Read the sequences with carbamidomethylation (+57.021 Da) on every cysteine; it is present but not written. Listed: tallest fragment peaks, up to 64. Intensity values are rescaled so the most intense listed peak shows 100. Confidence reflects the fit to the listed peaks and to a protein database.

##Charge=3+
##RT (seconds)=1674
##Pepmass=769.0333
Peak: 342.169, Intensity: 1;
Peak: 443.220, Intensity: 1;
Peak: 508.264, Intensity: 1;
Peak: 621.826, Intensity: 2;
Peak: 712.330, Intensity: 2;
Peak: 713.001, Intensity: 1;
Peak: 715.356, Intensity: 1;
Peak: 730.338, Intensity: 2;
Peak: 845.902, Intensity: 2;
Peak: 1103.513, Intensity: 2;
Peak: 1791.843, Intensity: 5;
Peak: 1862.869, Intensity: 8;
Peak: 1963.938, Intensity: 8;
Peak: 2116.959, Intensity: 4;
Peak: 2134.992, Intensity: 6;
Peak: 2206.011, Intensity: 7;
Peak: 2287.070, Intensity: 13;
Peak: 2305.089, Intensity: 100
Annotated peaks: y10^2 (621.826), y14^2 (845.902), y15 (1791.843), y16 (1862.869), y17 (1963.938), y19 (2134.992), y20 (2206.011), y20^2 (1103.513), b5 (443.220), b8 (730.338), y19-H2O (2116.959), b8-H2O (712.330), precursor (2305.089)
Leading candidate: VAGNTATDFAN(deam)IDKAPEERER
How sure: moderate
Neutral mass: 2304.078 Da

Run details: Cleaved with trypsin.